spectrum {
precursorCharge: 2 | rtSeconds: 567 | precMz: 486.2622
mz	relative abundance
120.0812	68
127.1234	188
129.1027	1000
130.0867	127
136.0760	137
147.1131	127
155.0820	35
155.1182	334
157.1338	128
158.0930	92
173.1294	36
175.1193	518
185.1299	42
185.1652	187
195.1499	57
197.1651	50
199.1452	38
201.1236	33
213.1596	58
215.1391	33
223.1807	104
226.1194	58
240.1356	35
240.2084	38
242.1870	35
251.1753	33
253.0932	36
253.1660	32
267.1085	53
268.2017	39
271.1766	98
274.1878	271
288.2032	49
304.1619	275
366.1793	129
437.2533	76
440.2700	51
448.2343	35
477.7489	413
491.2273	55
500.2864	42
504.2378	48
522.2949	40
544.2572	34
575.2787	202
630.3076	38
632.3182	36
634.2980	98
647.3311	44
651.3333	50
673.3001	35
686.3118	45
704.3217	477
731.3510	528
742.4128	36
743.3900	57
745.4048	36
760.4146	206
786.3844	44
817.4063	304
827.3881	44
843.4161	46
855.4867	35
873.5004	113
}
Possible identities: {"(+26)-KLEAAEER": "85%"}
Mods: an acetaldehyde adduct on the N-terminus; Calculated monoisotopic mass: 970.5084 Da; Intensity explained: 39%; Cleavages seen: 6 of 7; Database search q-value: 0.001; Neutral mass: 970.510 Da; Order taken from the database: A5-E6
Fragment matches: a1 127.1234, b1 155.1182, y1-NH3 158.0930, y1 175.1193, a2 240.2084, b2-NH3 251.1753, b2 268.2017, y2 304.1619, prec-NH3++ 477.7489, y4 504.2378, b5-NH3 522.2949, y5 575.2787, b6-NH3 651.3333, y6-H2O 686.3118, y6 704.3217, y7 817.4063

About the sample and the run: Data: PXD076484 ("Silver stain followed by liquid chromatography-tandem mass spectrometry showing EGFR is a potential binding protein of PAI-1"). Taxon: Homo sapiens. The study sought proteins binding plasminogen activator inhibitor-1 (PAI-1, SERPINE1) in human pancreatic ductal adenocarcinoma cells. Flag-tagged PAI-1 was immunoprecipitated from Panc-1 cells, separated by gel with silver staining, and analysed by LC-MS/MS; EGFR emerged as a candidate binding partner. Experimental condition: strain: Panc-1; material: pancreatic ductal adenocarcinoma cells; treatment: pull-down with bait Flag-PAI-1; extract: anti-Flag immunoprecipitate. Proteins were cut into peptides with trypsin. Instrument: Q Exactive Plus (fragmentation by HCD).